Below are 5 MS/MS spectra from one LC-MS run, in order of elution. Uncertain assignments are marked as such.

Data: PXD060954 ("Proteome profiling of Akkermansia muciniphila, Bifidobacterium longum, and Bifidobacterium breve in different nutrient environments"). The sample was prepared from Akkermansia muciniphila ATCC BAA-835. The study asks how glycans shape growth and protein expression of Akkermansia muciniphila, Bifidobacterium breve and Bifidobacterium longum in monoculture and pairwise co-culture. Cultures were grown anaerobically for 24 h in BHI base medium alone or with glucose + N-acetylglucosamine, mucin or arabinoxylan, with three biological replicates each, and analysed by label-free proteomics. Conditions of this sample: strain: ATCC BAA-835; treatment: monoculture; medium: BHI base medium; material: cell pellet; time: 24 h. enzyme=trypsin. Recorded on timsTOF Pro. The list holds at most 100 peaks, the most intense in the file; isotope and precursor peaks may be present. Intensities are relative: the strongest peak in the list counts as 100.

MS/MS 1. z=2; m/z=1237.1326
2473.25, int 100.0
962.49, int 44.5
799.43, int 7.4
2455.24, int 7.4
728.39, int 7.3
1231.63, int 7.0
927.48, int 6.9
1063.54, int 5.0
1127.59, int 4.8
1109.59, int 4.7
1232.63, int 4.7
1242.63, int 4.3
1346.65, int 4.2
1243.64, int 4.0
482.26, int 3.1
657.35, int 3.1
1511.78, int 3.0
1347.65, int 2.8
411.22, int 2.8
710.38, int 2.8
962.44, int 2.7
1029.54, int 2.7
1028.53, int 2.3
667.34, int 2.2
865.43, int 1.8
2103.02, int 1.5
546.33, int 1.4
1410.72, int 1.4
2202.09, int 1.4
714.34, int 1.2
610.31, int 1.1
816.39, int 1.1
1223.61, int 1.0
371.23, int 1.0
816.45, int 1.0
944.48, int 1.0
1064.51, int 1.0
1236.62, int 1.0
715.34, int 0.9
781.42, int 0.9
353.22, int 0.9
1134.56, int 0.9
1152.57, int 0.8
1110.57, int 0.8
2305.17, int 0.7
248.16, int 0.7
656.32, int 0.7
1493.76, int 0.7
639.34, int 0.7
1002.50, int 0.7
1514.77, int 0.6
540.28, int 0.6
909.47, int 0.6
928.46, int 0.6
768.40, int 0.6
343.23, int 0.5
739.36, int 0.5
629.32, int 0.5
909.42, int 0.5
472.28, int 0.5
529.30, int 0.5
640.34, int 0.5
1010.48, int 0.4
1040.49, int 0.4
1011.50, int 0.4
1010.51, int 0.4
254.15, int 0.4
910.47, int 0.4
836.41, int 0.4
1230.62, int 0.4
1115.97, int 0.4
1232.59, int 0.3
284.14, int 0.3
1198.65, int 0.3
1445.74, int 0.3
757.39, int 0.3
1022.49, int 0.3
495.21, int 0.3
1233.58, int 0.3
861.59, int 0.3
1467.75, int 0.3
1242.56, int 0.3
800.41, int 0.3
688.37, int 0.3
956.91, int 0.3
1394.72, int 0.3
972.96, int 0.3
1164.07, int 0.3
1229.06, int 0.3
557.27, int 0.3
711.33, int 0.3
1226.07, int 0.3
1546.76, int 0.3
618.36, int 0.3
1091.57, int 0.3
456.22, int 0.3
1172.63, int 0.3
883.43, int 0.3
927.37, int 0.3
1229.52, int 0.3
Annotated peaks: 248.16 (y2), 411.22 (y3), 482.26 (y4), 610.31 (y5), 667.34 (y6), 865.43 (y8), 962.49 (y9), 1063.54 (y10), 1134.56 (y11), 1231.63 (y12), 1346.65 (y13), 1546.76 (y15), 2103.02 (y21), 2202.09 (y22), 371.23 (b4), 472.28 (b5), 529.30 (b6), 657.35 (b7), 728.39 (b8), 799.43 (b9), 927.48 (b10), 1028.53 (b11), 1127.59 (b12), 1242.63 (b13), 1410.72 (b15), 1511.78 (b16), 944.48 (y9-H2O), 254.15 (b3-H2O), 353.22 (b4-H2O), 639.34 (b7-H2O), 710.38 (b8-H2O), 781.42 (b9-H2O), 909.47 (b10-H2O), 1010.51 (b11-H2O), 1011.50 (b11-NH3), 1109.59 (b12-H2O), 1110.57 (b12-NH3), 1493.76 (b16-H2O), 343.23 (a4), 2473.25 (precursor), 640.34 (b7-H2O+i), 910.47 (b10-H2O+i), 1029.54 (b11+i), 1232.63 (y12+i), 1243.64 (b13+i), 1347.65 (y13+i)
Best match: AVTVTGQAAQTVDPATPPTGQAYTK (99%)
Bond coverage: 20 of 24
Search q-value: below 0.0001

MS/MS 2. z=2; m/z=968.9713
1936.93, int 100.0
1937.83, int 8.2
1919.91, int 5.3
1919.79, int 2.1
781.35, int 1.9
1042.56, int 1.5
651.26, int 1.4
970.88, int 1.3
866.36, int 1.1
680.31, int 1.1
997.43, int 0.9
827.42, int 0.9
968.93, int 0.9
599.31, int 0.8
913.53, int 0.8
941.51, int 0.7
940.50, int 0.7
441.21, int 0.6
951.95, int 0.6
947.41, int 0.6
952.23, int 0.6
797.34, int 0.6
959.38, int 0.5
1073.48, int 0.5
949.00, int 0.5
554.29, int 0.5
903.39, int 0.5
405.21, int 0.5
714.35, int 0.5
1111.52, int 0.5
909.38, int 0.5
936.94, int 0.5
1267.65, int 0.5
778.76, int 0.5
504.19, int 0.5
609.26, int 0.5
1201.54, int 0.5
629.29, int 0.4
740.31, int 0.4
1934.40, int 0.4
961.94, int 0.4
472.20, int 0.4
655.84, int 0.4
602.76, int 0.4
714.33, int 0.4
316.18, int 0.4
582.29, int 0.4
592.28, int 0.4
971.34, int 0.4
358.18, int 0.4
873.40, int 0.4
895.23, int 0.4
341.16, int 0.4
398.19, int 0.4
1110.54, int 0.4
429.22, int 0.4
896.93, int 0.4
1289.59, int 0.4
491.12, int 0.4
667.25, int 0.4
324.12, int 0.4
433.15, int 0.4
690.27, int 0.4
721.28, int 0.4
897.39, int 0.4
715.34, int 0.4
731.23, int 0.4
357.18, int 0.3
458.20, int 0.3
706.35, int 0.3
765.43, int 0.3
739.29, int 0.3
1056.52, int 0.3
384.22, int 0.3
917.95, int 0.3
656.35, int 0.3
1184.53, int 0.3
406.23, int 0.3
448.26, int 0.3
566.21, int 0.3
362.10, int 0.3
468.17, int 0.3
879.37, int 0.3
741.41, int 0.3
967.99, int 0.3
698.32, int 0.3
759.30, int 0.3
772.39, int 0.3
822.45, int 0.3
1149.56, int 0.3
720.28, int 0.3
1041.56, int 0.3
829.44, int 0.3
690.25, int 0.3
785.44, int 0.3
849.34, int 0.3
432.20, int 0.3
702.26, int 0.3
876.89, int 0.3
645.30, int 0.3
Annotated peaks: 680.31 (y5), 781.35 (y6), 997.43 (y8), 1110.54 (y9), 358.18 (b3), 599.31 (b5), 714.35 (b6), 827.42 (b7), 940.50 (b8), 1041.56 (b9), 879.37 (y7-NH3), 582.29 (b5-NH3), 873.40 (b15-NH3^2), 1936.93 (precursor), 941.51 (b8+i)
Best match: NKDLQDLLTDTYNNNR (60%)

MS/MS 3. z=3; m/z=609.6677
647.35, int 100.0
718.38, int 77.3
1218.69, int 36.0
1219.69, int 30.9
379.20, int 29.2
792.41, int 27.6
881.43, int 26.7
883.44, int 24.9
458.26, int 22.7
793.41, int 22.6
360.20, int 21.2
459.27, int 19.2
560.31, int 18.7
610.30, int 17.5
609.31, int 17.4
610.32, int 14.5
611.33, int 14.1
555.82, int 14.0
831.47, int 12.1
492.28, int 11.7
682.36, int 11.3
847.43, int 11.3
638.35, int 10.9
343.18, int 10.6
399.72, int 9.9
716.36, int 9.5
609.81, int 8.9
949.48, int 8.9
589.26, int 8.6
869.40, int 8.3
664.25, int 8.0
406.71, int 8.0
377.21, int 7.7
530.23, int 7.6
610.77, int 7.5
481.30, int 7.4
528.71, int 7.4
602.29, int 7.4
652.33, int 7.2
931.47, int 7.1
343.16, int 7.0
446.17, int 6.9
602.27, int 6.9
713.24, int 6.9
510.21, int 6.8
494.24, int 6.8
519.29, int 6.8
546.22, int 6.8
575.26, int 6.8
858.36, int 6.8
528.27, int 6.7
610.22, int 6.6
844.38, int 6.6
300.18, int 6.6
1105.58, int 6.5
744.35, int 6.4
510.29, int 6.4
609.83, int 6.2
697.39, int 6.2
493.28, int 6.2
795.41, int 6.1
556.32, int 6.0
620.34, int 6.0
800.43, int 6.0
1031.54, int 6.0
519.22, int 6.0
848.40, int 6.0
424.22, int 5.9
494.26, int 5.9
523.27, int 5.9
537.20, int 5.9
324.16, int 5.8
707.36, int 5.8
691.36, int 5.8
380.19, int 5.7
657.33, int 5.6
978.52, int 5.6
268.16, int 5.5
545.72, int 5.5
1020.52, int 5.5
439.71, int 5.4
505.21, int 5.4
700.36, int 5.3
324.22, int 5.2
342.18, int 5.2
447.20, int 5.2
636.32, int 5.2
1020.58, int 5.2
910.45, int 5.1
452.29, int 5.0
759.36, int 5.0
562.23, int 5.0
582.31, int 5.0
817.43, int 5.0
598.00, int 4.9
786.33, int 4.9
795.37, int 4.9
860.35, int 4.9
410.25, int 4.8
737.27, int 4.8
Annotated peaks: 360.20 (y3), 560.31 (y5), 647.35 (y6), 718.38 (y7), 831.47 (y8), 510.29 (b5), 638.35 (b6), 883.44 (b9), 343.18 (y3-NH3), 700.36 (y7-H2O), 379.20 (b4-H2O), 492.28 (b5-H2O), 620.34 (b6-H2O), 707.36 (b7-H2O), 795.37 (b8-NH3), 978.52 (b10-H2O), 493.28 (b5-H2O+i)
Best match: EGPIIQSSALIASTVGQR (90%)
Bond coverage: 8 of 17
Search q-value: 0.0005

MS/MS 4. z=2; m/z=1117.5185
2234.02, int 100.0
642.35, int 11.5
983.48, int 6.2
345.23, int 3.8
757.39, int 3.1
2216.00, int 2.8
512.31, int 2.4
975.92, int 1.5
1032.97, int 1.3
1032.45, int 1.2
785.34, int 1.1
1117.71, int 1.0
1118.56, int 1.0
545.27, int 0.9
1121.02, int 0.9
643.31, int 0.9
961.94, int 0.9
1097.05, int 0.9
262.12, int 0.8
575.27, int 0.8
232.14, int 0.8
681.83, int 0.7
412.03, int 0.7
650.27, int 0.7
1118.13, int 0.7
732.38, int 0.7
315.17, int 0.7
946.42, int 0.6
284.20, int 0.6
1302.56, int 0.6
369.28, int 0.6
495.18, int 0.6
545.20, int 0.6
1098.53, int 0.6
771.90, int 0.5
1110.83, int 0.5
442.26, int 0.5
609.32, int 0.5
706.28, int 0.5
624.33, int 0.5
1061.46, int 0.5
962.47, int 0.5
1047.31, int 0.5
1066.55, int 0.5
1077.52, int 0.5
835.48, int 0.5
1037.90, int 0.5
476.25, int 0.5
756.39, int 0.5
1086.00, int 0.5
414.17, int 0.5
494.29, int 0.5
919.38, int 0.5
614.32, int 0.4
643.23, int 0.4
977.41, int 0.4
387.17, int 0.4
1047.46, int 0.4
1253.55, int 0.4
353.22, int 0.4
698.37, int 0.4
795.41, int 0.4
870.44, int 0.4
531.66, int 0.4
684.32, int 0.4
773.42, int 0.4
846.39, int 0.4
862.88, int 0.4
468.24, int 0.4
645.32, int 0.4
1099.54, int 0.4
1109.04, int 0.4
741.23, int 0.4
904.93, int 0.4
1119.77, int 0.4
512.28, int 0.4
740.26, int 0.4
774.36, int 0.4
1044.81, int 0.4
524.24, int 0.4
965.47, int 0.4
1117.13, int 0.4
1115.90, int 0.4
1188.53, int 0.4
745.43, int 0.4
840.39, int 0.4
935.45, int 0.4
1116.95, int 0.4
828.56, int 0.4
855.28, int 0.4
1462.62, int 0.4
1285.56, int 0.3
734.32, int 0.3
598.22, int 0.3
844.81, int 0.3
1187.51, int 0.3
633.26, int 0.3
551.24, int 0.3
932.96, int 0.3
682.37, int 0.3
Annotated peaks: 232.14 (y2), 345.23 (y3), 642.35 (y6), 757.39 (y7), 983.48 (y9), 919.38 (y16^2), 975.92 (y17^2), 1032.45 (y18^2), 284.20 (b3), 512.31 (b5), 773.42 (b7), 965.47 (y9-H2O), 609.32 (b6-NH3), 756.39 (b7-NH3), 745.43 (a7), 2234.02 (precursor), 468.24 (int(PAELG))
Best match: IGLLDNFC[Carbamidomethyl]M[Oxidation]GNPEDPAELGR (90%)
Bond coverage: 10 of 19
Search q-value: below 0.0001

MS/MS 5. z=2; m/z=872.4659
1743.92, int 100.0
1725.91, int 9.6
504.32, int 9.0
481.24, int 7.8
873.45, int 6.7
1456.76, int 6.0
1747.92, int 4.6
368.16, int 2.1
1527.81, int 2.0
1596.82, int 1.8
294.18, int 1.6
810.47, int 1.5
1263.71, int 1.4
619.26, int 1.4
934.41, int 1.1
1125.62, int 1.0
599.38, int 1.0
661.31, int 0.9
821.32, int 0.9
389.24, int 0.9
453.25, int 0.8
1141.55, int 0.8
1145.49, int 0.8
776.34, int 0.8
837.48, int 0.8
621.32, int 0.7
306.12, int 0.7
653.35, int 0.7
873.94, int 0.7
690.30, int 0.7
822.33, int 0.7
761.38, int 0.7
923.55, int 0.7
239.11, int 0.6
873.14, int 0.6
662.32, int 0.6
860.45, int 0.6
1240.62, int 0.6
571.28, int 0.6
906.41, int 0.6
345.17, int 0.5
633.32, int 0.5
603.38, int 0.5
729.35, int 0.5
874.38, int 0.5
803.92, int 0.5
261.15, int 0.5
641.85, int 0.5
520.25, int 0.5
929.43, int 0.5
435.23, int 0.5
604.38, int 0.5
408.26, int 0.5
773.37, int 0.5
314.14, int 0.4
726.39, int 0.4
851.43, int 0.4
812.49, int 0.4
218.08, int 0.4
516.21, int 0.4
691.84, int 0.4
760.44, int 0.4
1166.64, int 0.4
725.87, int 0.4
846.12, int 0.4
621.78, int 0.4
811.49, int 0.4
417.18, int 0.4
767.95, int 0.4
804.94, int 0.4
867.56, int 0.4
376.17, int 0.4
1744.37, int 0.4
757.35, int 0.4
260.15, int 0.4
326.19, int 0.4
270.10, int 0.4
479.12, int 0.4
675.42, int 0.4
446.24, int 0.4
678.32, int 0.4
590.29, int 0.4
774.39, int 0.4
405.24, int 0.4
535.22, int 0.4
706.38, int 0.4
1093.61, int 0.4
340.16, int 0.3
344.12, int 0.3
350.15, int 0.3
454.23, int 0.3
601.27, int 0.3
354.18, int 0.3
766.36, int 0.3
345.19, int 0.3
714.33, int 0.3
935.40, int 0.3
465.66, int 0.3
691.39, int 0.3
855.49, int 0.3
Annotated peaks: 294.18 (y2), 504.32 (y4), 603.38 (y5), 837.48 (y7), 1166.64 (y10), 1263.71 (y11), 239.11 (b2), 368.16 (b3), 481.24 (b4), 454.23 (b8^2), 1141.55 (b10), 571.28 (b10^2), 1240.62 (b11), 350.15 (b3-H2O), 776.34 (b7-H2O), 340.16 (a3), 453.25 (a4), 1743.92 (precursor)
Best match: HTEIPESLYAVPIFK (90%)
Bond coverage: 8 of 14
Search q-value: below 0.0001